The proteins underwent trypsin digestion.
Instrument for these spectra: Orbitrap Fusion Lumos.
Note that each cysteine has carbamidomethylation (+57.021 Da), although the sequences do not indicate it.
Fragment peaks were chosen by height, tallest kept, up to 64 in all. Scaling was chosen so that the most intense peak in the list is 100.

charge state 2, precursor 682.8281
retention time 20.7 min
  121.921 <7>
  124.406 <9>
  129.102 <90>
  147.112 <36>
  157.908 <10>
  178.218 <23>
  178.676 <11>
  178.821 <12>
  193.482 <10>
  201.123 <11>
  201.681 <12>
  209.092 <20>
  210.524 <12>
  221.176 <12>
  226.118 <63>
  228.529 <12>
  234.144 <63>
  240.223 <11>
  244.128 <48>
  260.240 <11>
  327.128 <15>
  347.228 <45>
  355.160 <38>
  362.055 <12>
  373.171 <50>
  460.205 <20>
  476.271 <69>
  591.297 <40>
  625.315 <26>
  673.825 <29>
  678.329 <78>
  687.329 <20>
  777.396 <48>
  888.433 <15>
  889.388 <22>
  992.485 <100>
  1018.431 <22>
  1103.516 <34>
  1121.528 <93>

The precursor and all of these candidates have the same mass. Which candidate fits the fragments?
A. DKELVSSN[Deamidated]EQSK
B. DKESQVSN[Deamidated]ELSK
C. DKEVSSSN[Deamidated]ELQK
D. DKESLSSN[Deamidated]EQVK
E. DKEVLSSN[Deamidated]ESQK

Option B. Matched b and y ions: 7 for A, 16 for B, 6 for C, 7 for D and 6 for E.

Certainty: confident, 99%
Fragment assignments:
129.102  y1-H2O
147.112  y1
201.123  internal LS
226.118  b2-H2O
234.144  y2
244.128  b2
347.228  y3
355.160  b3-H2O
373.171  b3
460.205  b4
476.271  y4
591.297  y5
625.315  y11²⁺
673.825  prec-H2O²⁺
678.329  y6
687.329  b6
777.396  y7
888.433  y8-NH3
889.388  b8
992.485  y9
1018.431  b9
1103.516  y10-H2O
1121.528  y10